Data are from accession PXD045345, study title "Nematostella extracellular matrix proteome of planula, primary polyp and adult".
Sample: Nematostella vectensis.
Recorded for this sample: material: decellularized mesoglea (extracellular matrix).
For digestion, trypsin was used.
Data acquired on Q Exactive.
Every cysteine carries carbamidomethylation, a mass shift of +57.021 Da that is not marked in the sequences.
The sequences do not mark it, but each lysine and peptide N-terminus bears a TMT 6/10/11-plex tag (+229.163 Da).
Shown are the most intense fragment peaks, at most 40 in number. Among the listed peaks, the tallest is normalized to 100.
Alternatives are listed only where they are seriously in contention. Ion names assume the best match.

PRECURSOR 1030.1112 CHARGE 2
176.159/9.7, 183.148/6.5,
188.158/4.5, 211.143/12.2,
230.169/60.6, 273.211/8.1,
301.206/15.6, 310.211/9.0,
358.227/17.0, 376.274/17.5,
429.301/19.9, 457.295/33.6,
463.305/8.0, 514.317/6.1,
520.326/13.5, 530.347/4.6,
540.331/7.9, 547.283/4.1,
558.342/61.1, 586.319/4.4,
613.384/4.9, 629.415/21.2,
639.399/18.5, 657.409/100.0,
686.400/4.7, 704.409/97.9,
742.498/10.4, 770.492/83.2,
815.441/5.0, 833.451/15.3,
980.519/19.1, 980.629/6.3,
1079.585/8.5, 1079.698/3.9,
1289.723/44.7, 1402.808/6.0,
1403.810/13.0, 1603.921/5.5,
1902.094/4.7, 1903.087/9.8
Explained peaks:
  376.274 y1
  463.305 y2
  520.326 y3
  704.409 y5
  833.451 y6
  980.519 y7
  1079.585 y8
  1289.723 y10
  1402.808 y11
  301.206 b1
  358.227 b2
  457.295 b3
  558.342 b4
  657.409 b5
  770.492 b6
  980.629 b8
  1079.698 b9
  686.400 y5-H2O
  815.441 y6-H2O
  540.331 b4-H2O
  639.399 b5-H2O
  273.211 a1
  429.301 a3
  530.347 a4
  629.415 a5
  742.498 a6
  183.148 internal IP-CO
  211.143 internal IP
  310.211 internal VIP
  586.319 internal PLVFE
  230.169 whole tag
Proposed peptides:
* AGVTVIPLVFEPSGSK [99%]
Modified residues: only the fixed ones
Molecular formula: C90[13C]8H161N19[15N]2O26
Calculated mass: 2058.2131 Da
Explained intensity: 92%
Backbone bonds with an ion: 13 of 15
Order taken from the database: P7-L8, P12-S13